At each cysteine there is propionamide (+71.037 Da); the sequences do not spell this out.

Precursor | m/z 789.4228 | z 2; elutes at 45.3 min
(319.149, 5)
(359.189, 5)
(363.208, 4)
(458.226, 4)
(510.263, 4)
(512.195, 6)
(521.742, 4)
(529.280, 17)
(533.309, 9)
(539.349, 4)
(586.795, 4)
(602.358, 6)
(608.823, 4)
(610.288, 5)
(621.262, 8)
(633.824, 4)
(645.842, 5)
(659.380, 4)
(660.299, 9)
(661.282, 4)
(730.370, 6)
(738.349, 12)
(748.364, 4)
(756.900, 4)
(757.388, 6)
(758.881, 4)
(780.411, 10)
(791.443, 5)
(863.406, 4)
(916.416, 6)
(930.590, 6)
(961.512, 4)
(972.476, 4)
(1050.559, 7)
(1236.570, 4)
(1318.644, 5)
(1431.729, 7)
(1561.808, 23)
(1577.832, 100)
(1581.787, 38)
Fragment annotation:
- b5, 512.195
- y4, 533.309
- y10++, 602.358
- b11++, 610.288
- y12++, 659.380
- prec-H2O++, 780.411
- b12, 1318.644
- b13, 1431.729
- prec, 1577.832
Rank 1: EMGGHHIVALCVLK
How sure: 0.90
Other candidates: none in contention
Chemical formula: C69H116N20O18S2
Monoisotopic mass: 1576.8218 Da
Error: +5.9 ppm
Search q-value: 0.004
Order not shown by the fragments: E1-M2, H6-L10

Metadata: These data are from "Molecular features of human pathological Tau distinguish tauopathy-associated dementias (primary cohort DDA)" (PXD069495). This sample is of Homo sapiens origin. The sample: material: cerebral cortex; clinical group: chronic traumatic encephalopathy; extract: sarkosyl-insoluble fraction. Digestion enzyme: trypsin. The instrument in this experiment was timsTOF Pro.